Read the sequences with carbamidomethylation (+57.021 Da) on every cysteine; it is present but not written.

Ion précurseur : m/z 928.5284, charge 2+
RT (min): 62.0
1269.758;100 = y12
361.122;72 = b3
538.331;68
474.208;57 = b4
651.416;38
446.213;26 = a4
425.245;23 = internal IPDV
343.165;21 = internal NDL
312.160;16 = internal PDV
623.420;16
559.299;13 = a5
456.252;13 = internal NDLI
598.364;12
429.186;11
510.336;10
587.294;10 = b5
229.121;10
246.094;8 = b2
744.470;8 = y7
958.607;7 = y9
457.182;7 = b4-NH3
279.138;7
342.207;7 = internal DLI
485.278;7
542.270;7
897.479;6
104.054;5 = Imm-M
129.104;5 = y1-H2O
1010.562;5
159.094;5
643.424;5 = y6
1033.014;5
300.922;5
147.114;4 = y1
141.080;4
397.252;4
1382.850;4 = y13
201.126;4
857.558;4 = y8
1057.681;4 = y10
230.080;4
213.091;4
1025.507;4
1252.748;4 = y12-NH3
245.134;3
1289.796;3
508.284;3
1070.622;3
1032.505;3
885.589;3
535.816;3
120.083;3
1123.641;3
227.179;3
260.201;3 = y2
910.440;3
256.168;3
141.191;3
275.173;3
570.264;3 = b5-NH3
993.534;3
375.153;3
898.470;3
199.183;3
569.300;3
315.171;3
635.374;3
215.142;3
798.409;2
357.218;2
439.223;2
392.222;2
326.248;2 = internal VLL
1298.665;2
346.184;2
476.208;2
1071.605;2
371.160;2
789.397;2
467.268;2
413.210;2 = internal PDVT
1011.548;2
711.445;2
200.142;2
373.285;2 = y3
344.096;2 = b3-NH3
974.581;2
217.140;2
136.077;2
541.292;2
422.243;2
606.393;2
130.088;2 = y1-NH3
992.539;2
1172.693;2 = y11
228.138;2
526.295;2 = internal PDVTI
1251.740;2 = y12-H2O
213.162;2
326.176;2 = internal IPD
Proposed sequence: MNDLIPDVTITGNVLLK, probability 99%
PTMs: none; Monoisotopic mass: 1855.0125 Da; Precursor mass error: +16.0 ppm; Matched intensity: 56%; Backbone bonds with an ion: 13 of 16; Protein's organism: Carnobacterium maltaromaticum

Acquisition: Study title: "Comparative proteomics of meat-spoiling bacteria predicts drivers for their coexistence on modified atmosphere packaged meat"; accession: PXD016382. Recorded for this sample: material: bacterial cells; medium: meat simulation medium; time: exponential growth phase. The digestion used trypsin. Data were collected with HCD fragmentation on Q Exactive HF-X.